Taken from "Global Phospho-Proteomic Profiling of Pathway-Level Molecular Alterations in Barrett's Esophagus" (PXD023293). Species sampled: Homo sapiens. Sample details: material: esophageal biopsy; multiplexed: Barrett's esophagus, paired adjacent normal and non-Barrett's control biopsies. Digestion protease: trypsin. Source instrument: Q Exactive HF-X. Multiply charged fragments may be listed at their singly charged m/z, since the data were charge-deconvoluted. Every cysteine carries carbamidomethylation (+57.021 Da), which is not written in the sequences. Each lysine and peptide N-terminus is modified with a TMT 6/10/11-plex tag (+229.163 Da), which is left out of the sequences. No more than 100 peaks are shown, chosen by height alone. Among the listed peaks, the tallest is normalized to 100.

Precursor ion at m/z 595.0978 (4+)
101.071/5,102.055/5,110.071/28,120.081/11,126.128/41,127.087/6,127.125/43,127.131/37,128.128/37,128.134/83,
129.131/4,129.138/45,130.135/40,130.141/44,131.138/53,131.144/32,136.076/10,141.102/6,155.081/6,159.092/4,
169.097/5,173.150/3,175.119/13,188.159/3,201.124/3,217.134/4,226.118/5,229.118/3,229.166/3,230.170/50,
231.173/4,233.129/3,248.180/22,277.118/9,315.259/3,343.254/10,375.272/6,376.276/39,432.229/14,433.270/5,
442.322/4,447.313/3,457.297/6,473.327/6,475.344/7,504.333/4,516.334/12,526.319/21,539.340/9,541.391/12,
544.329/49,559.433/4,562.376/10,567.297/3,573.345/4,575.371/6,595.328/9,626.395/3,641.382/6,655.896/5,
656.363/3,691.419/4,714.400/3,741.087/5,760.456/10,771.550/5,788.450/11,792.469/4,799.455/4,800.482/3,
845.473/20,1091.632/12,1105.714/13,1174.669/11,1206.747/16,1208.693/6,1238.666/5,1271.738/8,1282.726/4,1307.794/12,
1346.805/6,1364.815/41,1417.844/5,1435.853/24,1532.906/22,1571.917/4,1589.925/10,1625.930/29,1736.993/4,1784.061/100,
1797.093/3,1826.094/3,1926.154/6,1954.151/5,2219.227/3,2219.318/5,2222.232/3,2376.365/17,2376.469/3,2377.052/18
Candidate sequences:
  LGGSPFGPAGTGKTESVK	99%
Chemical formula: C98[13C]12H180N23[15N]3O31 | Mass error: -0.0 ppm | Intensity explained: 64% | Bond coverage: 16 of 17 | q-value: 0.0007 | Organism: Homo sapiens | Precursor neutral mass: 2376.362 Da
Fragment ions: 102.055 [E immonium]; 120.081 [F immonium]; 126.128 [reporter]; 127.125 [reporter]; 127.131 [reporter]; 128.128 [reporter]; 128.134 [reporter]; 129.131 [reporter]; 129.138 [reporter]; 130.135 [reporter]; 130.141 [reporter]; 131.138 [reporter]; 131.144 [reporter]; 226.118 [internal GPA]; 230.170 [whole tag]; 231.173 [whole tag iso1]; 315.259 [a_1]; 343.254 [b_1]; 376.276 [y_1]; 457.297 [b_3]; 475.344 [y_2]; 516.334 [a_4]; 526.319 [b_4-H2O]; 544.329 [b_4]; 562.376 [y_3]; 575.371 [y_6^2]; 641.382 [b_5]; 691.419 [y_4]; 760.456 [a_6]; 788.450 [b_6]; 792.469 [y_5]; 845.473 [b_7]; 1206.747 [y_7]; 1307.794 [y_8]; 1346.805 [y_9-H2O]; 1364.815 [y_9]; 1417.844 [y_10-H2O]; 1435.853 [y_10]; 1532.906 [y_11]; 1571.917 [y_12-H2O]; 1589.925 [y_12]; 1736.993 [y_13]